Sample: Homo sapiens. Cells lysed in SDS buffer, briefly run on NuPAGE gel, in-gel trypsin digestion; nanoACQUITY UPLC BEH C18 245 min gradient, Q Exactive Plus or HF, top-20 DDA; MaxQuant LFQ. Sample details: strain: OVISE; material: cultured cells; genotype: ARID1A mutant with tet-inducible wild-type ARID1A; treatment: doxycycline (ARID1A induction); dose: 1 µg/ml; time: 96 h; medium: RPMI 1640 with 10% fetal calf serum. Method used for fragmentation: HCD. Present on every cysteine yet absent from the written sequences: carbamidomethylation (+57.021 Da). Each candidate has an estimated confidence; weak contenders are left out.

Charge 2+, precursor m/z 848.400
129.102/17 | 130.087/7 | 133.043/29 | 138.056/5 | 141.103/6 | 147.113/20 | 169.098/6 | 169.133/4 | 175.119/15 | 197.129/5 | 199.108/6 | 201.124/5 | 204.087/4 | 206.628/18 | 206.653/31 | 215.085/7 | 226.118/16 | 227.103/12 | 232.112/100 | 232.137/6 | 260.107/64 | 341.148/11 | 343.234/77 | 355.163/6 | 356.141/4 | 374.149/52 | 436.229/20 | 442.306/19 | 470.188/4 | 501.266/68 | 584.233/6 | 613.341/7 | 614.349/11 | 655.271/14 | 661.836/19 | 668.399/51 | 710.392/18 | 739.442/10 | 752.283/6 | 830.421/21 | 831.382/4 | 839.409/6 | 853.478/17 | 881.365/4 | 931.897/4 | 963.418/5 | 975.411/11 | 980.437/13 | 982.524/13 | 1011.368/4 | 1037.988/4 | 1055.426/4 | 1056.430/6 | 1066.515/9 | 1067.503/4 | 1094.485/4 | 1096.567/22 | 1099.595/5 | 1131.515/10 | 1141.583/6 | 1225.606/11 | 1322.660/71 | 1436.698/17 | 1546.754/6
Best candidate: CVNPENENAPEVPVK
Conf.: 0.99
Monoisotopic mass: 1694.7934 Da | Share of listed intensity explained: 65% | Cleavages seen: 11 of 14 | From protein: Plexin-A1 (PLXNA1, Q9UIW2) | Protein positions: 1507-1521 | Species: Homo sapiens | Measured neutral mass: 1694.785 Da | Order not fixed by the main ion series: C1-V2, P10-E11, P13-V14
Interpreted peaks: 129.102 y1-H2O; 130.087 y1-NH3; 133.043 a1; 141.103 internal-AP-CO; 147.113 y1; 169.098 internal-AP; 169.133 internal-VP-CO; 197.129 internal-VP; 199.108 internal-PE-CO; 227.103 internal-PE; 232.112 a2; 260.107 b2; 341.148 internal-NPE; 343.234 y3; 356.141 b3-H2O; 374.149 b3; 442.306 y4; 470.188 internal-PENE; 584.233 internal-PENEN; 655.271 internal-PENENA; 661.836 y12²⁺; 668.399 y6; 739.442 y7; 853.478 y8; 982.524 y9; 1096.567 y10; 1225.606 y11; 1322.660 y12; 1436.698 y13